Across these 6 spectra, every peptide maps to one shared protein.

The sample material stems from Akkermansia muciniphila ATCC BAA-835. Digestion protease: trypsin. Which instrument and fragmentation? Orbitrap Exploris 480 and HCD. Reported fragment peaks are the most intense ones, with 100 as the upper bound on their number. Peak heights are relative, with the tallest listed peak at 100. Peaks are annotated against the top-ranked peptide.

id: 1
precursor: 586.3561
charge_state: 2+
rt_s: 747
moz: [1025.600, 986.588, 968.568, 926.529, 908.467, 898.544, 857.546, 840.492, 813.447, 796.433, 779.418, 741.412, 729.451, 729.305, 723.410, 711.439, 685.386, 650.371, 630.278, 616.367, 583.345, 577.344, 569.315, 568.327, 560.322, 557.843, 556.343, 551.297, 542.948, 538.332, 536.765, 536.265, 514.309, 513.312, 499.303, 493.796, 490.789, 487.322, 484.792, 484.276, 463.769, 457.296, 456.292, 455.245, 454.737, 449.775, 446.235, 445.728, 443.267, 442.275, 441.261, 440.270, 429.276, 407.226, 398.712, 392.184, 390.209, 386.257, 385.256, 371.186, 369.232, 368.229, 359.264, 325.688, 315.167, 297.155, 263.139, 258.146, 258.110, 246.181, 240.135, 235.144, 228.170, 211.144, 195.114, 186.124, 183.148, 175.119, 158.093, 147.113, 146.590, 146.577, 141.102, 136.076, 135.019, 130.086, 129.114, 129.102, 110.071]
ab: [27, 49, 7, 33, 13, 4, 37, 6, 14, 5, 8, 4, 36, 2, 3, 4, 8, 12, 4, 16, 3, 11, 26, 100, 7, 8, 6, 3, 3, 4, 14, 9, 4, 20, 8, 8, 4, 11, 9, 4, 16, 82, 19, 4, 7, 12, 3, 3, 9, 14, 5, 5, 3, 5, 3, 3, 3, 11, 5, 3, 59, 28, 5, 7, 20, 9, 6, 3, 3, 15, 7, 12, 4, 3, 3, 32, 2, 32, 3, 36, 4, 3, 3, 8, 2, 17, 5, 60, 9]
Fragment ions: 129.102 -> y1-H2O, 130.086 -> y1-NH3, 147.113 -> y1, 186.124 -> b2, 228.170 -> y2-H2O, 240.135 -> internal KE-H2O, 246.181 -> y2, 258.110 -> internal EQ, 258.146 -> internal KE, 297.155 -> b3-H2O, 315.167 -> b3, 359.264 -> y3, 398.712 -> b7-NH3++, 407.226 -> b7++, 429.276 -> y7++, 463.769 -> b8++, 484.276 -> internal LEQL, 484.792 -> y8-H2O++, 487.322 -> y4, 493.796 -> y8++, 538.332 -> b5-H2O, 556.343 -> b5, 557.843 -> y9++, 616.367 -> y5, 685.386 -> b6, 711.439 -> y6-H2O, 729.451 -> y6, 813.447 -> b7, 857.546 -> y7, 926.529 -> b8, 986.588 -> y8, 1025.600 -> b9
Proposed sequence: GKEKLEQLVK [0.99]
Further peaks fit a co-eluting peptide: VYEEHAPLGR, charge 2, m/z 585.80; its peaks: 175.119 -> y1, 263.139 -> b2, 392.184 -> b3, 442.275 -> y4, 513.312 -> y5, 650.371 -> y6, 779.418 -> y7

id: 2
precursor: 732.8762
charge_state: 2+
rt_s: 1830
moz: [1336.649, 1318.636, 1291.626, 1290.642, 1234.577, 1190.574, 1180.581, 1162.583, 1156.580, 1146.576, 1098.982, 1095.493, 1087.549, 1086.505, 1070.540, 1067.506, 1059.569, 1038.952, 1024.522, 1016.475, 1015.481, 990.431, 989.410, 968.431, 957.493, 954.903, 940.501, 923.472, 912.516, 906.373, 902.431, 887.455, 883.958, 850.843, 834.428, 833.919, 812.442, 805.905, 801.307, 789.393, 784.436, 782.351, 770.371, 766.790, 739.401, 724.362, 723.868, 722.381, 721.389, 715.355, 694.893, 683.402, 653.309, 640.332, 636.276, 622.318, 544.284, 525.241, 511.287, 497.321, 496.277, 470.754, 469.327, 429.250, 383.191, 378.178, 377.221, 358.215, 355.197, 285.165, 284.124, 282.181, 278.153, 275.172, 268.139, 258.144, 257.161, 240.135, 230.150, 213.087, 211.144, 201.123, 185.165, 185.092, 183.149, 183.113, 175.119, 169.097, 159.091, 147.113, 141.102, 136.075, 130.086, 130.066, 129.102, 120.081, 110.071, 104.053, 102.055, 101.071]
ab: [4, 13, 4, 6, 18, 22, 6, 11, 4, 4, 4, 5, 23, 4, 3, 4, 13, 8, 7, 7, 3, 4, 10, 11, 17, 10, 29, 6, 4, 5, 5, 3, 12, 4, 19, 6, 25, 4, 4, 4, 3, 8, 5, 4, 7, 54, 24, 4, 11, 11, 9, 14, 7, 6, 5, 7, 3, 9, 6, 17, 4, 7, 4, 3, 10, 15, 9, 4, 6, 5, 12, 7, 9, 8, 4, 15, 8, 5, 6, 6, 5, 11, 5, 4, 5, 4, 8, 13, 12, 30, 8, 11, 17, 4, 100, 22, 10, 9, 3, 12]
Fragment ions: 101.071 -> a1, 102.055 -> immonium E, 120.081 -> immonium F, 129.102 -> y1-H2O, 130.086 -> y1-NH3, 147.113 -> y1, 159.091 -> immonium W, 257.161 -> y2-H2O, 258.144 -> y2-NH3, 268.139 -> b2-NH3, 275.172 -> y2, 285.165 -> b2, 378.178 -> y3, 469.327 -> a4, 470.754 -> b7++, 497.321 -> b4, 544.284 -> b8++, 636.276 -> y5-NH3, 653.309 -> y5, 683.402 -> b5, 723.868 -> parent-H2O++, 724.362 -> parent-NH3++, 782.351 -> y6, 812.442 -> b6, 923.472 -> b7-NH3, 940.501 -> b7, 968.431 -> y7, 1067.506 -> y8, 1070.540 -> b8-NH3, 1162.583 -> y9-H2O, 1180.581 -> y9, 1190.574 -> b9, 1290.642 -> a10, 1318.636 -> b10
Proposed sequence: QRLVWEQFCQK [0.98]

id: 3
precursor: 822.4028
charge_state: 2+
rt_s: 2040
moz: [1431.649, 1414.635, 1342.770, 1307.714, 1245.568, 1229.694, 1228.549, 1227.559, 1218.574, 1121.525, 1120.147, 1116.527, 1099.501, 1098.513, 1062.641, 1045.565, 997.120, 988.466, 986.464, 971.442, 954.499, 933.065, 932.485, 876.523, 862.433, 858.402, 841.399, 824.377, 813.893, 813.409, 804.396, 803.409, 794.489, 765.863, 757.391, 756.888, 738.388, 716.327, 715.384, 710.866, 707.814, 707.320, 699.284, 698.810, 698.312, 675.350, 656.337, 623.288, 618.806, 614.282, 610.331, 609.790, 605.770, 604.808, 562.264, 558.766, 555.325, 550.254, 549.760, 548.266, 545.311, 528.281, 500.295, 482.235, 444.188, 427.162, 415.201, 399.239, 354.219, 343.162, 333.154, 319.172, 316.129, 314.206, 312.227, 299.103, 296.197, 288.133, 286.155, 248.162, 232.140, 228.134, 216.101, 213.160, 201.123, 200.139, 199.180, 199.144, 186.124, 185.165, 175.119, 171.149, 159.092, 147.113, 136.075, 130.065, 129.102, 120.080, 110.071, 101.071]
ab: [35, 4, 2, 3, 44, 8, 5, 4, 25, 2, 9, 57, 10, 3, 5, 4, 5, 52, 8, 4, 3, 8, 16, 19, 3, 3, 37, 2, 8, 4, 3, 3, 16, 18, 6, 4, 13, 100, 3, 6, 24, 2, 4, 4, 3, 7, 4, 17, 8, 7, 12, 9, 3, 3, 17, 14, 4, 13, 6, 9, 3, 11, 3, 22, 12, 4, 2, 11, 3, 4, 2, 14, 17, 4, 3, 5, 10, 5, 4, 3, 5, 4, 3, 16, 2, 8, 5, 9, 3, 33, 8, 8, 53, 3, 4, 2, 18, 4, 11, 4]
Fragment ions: 101.071 -> immonium Q, 120.080 -> immonium F, 136.075 -> immonium Y, 159.092 -> immonium W, 175.119 -> y1, 185.165 -> a2, 213.160 -> b2, 232.140 -> y2, 286.155 -> internal VW, 288.133 -> internal WE-CO, 316.129 -> internal WE, 319.172 -> y3, 399.239 -> b3, 444.188 -> internal WEQ, 482.235 -> y4, 528.281 -> b4, 549.760 -> y9-H2O++, 550.254 -> y9-NH3++, 558.766 -> y9++, 610.331 -> y5, 614.282 -> y10-H2O++, 623.288 -> y10++, 656.337 -> b5, 707.320 -> y11-H2O++, 707.814 -> y11-NH3++, 716.327 -> y11++, 738.388 -> y6, 765.863 -> y12++, 803.409 -> b6, 813.893 -> parent-NH3++, 824.377 -> y7-NH3, 841.399 -> y7, 971.442 -> y8-NH3, 988.466 -> y8, 1098.513 -> y9-H2O, 1099.501 -> y9-NH3, 1116.527 -> y9, 1227.559 -> y10-H2O, 1228.549 -> y10-NH3, 1245.568 -> y10, 1431.649 -> y11
Proposed sequence: LVWEQFCQKYSGR [0.99]

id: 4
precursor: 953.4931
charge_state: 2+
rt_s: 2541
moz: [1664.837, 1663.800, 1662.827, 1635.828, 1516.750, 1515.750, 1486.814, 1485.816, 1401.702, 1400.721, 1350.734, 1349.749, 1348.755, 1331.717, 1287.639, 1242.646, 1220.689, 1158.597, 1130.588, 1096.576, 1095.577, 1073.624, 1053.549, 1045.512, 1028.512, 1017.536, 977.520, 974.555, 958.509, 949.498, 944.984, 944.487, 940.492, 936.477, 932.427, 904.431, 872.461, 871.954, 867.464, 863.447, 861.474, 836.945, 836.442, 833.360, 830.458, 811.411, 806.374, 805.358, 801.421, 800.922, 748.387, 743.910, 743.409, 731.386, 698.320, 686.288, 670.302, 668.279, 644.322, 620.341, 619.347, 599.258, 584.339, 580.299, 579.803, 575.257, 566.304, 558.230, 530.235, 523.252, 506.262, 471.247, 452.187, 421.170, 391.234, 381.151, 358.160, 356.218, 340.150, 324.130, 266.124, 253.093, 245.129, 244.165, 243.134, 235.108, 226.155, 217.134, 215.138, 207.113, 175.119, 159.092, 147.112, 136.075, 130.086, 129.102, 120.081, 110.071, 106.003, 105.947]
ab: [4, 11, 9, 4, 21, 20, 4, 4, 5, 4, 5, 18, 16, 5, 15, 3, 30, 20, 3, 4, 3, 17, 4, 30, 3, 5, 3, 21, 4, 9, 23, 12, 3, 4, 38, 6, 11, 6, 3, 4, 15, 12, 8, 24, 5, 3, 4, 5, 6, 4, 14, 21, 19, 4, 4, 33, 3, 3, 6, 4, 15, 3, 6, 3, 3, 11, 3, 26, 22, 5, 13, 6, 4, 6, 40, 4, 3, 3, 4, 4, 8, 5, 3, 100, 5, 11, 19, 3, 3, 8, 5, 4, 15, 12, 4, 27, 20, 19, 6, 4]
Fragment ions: 110.071 -> immonium H, 120.081 -> immonium F, 129.102 -> y1-H2O, 130.086 -> y1-NH3, 136.075 -> immonium Y, 147.112 -> y1, 207.113 -> a2, 215.138 -> internal LE-CO, 217.134 -> internal FP-CO, 226.155 -> y2-H2O, 235.108 -> b2, 243.134 -> internal LE, 244.165 -> y2, 245.129 -> internal FP, 253.093 -> internal DH, 266.124 -> internal HQ, 324.130 -> internal ADH, 340.150 -> internal ELD-H2O, 356.218 -> internal LLE, 358.160 -> internal ELD, 381.151 -> internal DHQ, 391.234 -> y3, 421.170 -> b4, 452.187 -> internal ADHQ, 471.247 -> internal LELD, 506.262 -> y4, 530.235 -> a5, 558.230 -> b5, 579.803 -> b10++, 619.347 -> y5, 644.322 -> b11++, 668.279 -> b6-H2O, 686.288 -> b6, 743.409 -> y12++, 743.910 -> y12++ M+1, 748.387 -> y6, 800.922 -> y13++, 801.421 -> y13++ M+1, 805.358 -> a7, 833.360 -> b7, 836.442 -> y14++, 836.945 -> y14++ M+1, 861.474 -> y7, 863.447 -> y15-NH3++, 871.954 -> y15++, 872.461 -> y15++ M+1, 904.431 -> a8, 932.427 -> b8, 944.487 -> parent-H2O++, 944.984 -> parent-NH3++, 974.555 -> y8, 1045.512 -> b9, 1073.624 -> y9, 1158.597 -> b10, 1220.689 -> y10, 1287.639 -> b11, 1331.717 -> y11-NH3, 1348.755 -> y11, 1349.749 -> y11 M+1, 1400.721 -> b12, 1485.816 -> y12, 1486.814 -> y12 M+1, 1515.750 -> b13, 1516.750 -> b13 M+1, 1662.827 -> b14
Proposed sequence: YAADHQFVLLELDFPK [0.99]

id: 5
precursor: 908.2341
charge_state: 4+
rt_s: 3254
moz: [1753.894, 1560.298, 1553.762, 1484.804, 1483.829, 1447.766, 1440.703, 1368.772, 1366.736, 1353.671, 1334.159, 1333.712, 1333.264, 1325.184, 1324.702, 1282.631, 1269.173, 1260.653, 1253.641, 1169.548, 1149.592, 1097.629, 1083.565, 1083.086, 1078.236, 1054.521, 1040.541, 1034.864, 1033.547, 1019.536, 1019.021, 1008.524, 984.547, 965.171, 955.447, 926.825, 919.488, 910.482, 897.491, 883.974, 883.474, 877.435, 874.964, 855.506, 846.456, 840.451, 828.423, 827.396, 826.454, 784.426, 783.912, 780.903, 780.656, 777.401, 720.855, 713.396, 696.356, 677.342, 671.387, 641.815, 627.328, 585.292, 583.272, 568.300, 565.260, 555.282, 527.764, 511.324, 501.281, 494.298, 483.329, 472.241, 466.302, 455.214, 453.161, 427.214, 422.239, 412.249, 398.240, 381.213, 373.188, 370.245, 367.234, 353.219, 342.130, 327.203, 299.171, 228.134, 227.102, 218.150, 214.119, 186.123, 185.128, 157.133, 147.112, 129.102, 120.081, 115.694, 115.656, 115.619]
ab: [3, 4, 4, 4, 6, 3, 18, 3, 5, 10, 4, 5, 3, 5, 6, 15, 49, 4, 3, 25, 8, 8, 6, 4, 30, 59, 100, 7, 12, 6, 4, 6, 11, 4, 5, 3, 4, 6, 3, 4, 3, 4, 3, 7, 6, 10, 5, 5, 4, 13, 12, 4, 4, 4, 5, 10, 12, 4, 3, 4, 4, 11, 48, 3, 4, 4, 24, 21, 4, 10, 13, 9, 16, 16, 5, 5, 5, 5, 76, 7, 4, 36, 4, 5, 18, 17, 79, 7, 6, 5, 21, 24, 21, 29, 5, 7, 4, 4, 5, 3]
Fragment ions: 120.081 -> immonium F, 129.102 -> y1-H2O, 147.112 -> y1, 157.133 -> a2, 185.128 -> b2, 186.123 -> internal KG, 214.119 -> internal NV, 218.150 -> y2, 227.102 -> internal PE, 228.134 -> internal LN, 299.171 -> b3, 327.203 -> internal LNV, 342.130 -> internal PED, 370.245 -> a4, 373.188 -> internal QPF, 381.213 -> b4-NH3, 398.240 -> b4, 422.239 -> y4, 455.214 -> internal LPED, 483.329 -> a5, 494.298 -> b5-NH3, 501.281 -> internal PFQK, 511.324 -> b5, 527.764 -> y9++, 583.272 -> internal PEDLQ, 641.815 -> y11++, 671.387 -> internal PFQKGL, 677.342 -> y12++, 713.396 -> y6, 720.855 -> y13++, 777.401 -> y14++, 828.423 -> y7, 846.456 -> y23+++, 877.435 -> y16++, 926.825 -> y25+++, 965.171 -> y26+++, 1019.021 -> y19++, 1040.541 -> y28+++, 1054.521 -> y9, 1078.236 -> y29+++, 1083.086 -> y20++, 1169.548 -> y10, 1260.653 -> y23-NH3++, 1269.173 -> y23++, 1282.631 -> y11, 1353.671 -> y12, 1440.703 -> y13, 1447.766 -> b13-H2O, 1560.298 -> y28++
Proposed sequence: ALNVLPEDLQPFQKGLIAEISALDPEDKYGFAK [0.99]

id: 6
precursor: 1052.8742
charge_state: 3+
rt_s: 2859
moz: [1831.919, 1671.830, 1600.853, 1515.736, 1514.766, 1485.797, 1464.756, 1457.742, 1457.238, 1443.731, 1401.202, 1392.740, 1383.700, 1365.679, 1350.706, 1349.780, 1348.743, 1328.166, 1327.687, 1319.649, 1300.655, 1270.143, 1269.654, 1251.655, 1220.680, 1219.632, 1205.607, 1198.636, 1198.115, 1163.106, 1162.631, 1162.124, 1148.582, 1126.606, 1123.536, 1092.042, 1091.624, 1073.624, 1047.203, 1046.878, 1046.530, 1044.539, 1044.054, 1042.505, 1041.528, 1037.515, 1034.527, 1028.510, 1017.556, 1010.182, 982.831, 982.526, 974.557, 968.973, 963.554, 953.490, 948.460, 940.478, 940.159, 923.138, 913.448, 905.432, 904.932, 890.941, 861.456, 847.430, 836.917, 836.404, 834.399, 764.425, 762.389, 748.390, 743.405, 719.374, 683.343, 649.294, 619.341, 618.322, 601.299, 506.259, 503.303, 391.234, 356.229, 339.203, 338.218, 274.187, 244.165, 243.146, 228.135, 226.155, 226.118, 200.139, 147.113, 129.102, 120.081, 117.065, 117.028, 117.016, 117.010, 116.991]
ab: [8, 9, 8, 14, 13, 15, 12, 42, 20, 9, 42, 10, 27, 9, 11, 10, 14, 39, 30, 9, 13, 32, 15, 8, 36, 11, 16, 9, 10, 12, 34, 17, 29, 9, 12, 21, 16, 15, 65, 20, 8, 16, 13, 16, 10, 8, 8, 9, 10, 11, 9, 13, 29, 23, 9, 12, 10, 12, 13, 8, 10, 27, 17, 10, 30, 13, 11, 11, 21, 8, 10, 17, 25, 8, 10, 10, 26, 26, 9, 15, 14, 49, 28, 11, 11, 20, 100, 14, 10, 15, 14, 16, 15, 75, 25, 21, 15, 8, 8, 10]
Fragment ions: 120.081 -> immonium F, 129.102 -> y1-H2O, 147.113 -> y1, 200.139 -> internal AK, 226.118 -> b2-NH3, 226.155 -> y2-H2O, 228.135 -> internal NI, 243.146 -> b2, 244.165 -> y2, 338.218 -> b3-H2O, 339.203 -> b3-NH3, 356.229 -> b3, 391.234 -> y3, 503.303 -> b4, 506.259 -> y4, 601.299 -> b5-NH3, 618.322 -> b5, 619.341 -> y5, 719.374 -> b6, 743.405 -> y12++, 748.390 -> y6, 834.399 -> b7, 836.404 -> b15++, 861.456 -> y7, 904.932 -> b16++, 905.432 -> b8, 953.490 -> y16++, 968.973 -> b17++, 974.557 -> y8, 1010.182 -> y26+++, 1017.556 -> y17++, 1042.505 -> b18++, 1044.054 -> y18-H2O++, 1044.539 -> y18-NH3++, 1046.878 -> parent-H2O+++, 1047.203 -> parent-NH3+++, 1073.624 -> y9, 1092.042 -> b19++, 1123.536 -> b10, 1126.606 -> y19++, 1148.582 -> b20++, 1162.124 -> y20++, 1162.631 -> y20++ M+1, 1219.632 -> y21++, 1220.680 -> y10, 1251.655 -> b11, 1269.654 -> b22++, 1270.143 -> y22++, 1327.687 -> y23++, 1348.743 -> y11, 1383.700 -> b24++, 1401.202 -> y24++, 1457.238 -> b25++, 1457.742 -> y25++, 1485.797 -> y12, 1514.766 -> y26++, 1600.853 -> y13, 1671.830 -> b15
Proposed sequence: KNIFDTDAFAKYAADHQFVLLELDFPK [0.99]

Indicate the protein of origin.
Thioredoxin domain (Amuc_1841, B2UN47).

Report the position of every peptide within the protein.
KNIFDTDAFAKYAADHQFVLLELDFPK (62-88), YAADHQFVLLELDFPK (73-88), GKEKLEQLVK (165-174), ALNVLPEDLQPFQKGLIAEISALDPEDKYGFAK (175-207), QRLVWEQFCQK (218-228), LVWEQFCQKYSGR (220-232).

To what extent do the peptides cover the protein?
The peptides cover 85 of the 314 residues, i.e. 27%.